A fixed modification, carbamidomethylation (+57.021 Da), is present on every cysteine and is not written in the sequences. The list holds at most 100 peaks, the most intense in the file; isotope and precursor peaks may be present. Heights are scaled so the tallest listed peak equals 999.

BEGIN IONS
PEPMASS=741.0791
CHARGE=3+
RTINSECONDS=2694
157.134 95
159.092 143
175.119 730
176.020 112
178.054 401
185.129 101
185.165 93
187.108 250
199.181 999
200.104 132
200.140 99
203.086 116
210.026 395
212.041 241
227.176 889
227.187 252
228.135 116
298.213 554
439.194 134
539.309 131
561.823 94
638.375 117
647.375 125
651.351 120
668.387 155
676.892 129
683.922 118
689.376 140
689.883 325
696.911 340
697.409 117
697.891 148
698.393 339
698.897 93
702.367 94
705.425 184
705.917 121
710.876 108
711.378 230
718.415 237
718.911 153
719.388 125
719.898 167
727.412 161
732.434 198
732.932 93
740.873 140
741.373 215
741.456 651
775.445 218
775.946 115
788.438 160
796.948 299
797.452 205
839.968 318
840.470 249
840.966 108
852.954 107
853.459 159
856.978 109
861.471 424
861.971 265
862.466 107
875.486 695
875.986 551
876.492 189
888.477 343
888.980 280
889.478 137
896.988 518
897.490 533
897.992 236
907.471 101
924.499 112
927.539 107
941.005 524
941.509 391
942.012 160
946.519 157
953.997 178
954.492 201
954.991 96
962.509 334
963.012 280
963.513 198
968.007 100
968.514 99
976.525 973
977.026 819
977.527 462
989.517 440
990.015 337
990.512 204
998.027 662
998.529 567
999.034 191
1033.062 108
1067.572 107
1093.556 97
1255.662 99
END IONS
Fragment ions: 175.119 [y1 +R]; 561.823 [y9++]; 647.375 [y10++ +K[+43.0058]]; 696.911 [y11++ +V]; 732.434 [y12++ +A]; 796.948 [y13++ +E]; 861.471 [y14++ +E]; 896.988 [y15++ +A]; 962.509 [y16++ +M]; 998.027 [y17++ +A]; 227.176 [b2 +LL]; 298.213 [b3 +A]; 638.375 [y10-H2O++]; 788.438 [y13-NH3++]; 852.954 [y14-NH3++]; 888.477 [y15-NH3++]; 953.997 [y16-NH3++]; 989.517 [y17-NH3++]; 199.181 [a2]; 697.409 [y11++ iso1]; 732.932 [y12++ iso1]; 797.452 [y13++ iso1]; 853.459 [y14-NH3++ iso1]; 861.971 [y14++ iso1]; 862.466 [y14++ iso2]; 888.980 [y15-NH3++ iso1]; 889.478 [y15-NH3++ iso2]; 897.490 [y15++ iso1]; 897.992 [y15++ iso2]; 954.492 [y16-NH3++ iso1]; 954.991 [y16-NH3++ iso2]; 963.012 [y16++ iso1]; 963.513 [y16++ iso2]; 990.015 [y17-NH3++ iso1]; 990.512 [y17-NH3++ iso2]; 998.529 [y17++ iso1]; 999.034 [y17++ iso2]
Plausible peptides:
* LLAMAEEAVK[+43.0058]HRAEVEILR, 0.90
Formula: C96H165N29O29S
Theoretical neutral mass: 2220.2049 Da
Error: +4.8 ppm
Matched intensity: 46%
Bonds covered: 10 of 18
From protein: Type II toxin-antitoxin system MqsA family antitoxin (NITINOP_2852, A0A0S4KWR4)
Protein positions: 53-71
Neutral mass: 2220.215 Da
Residues the ladder does not order: H11-L18

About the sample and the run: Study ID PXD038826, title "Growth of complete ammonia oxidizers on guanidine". Source species: Candidatus Nitrospira inopinata. Protein digestion was performed with trypsin. Fragmentation was carried out by HCD, with Q Exactive HF as the instrument.